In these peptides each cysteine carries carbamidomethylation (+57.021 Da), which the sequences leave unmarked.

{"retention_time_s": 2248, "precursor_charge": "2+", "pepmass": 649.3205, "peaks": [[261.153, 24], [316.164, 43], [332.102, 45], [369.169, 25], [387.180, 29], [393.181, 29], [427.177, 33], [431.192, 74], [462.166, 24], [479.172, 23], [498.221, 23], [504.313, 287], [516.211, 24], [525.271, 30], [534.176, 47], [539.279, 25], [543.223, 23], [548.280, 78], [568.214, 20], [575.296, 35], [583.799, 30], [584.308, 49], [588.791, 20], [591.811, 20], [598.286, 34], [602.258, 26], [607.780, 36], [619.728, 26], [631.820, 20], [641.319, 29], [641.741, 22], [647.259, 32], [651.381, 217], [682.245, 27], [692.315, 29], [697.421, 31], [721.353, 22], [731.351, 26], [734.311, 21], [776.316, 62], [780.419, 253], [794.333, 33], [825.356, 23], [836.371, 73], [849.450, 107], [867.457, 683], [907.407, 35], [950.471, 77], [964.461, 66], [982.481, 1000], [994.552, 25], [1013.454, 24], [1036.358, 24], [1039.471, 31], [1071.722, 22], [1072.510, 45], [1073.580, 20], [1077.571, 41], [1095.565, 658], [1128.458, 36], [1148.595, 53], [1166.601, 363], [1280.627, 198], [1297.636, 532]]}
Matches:
  MALDSEFPFIK (prob. 99%)
Mods: none; Precursor error: -12.3 ppm; Explained intensity: 76%; Bonds covered: 7 of 10; Protein match: Vesicular-fusion protein SEC18 (PDIGIT_LOCUS8589, A0A9W4UG11); Protein positions: 627-637; Species: Periconia digitata
Ion assignments:
ion	m/z
b3	316.164
b4	431.192
int. DSEF	479.172
y4	504.313
y9-H2O++	539.279
y9++	548.280
y10-NH3++	575.296
y10++	583.799
b6	647.259
y5	651.381
b7-H2O	776.316
y6	780.419
b7	794.333
y7-H2O	849.450
y7	867.457
y8-H2O	964.461
y8	982.481
y9	1095.565
y10-H2O	1148.595
y10	1166.601
precursor	1297.636

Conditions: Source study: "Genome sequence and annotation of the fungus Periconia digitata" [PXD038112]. Sampled organism(s): Periconia digitata. Sample conditions: strain: Y3 (CNCM I-4278); material: mycelium. The digestion used trypsin. These spectra were measured on timsTOF Pro.